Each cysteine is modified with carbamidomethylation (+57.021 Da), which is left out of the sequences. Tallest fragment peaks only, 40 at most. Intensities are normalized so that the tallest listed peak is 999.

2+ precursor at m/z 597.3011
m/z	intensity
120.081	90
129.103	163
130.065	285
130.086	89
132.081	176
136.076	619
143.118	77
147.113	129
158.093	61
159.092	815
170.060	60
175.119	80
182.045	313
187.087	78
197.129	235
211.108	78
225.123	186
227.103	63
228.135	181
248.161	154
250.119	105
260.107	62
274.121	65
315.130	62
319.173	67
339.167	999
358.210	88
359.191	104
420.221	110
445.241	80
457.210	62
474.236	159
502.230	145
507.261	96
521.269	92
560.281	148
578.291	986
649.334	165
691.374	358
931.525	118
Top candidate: DM(+15.99)PEVAQFLK (toss-up)
Measured neutral mass: 1192.588 Da
Peak annotations:
y1-H2O 129.103
y1 147.113
y8 931.525
imm(F) 120.081
y1-NH3 130.086

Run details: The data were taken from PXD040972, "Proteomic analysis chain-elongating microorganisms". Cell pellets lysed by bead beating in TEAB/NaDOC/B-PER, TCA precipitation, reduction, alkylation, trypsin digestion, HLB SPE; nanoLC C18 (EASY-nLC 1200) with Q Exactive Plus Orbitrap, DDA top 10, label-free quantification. Digestion: trypsin. Ions fragmented via HCD.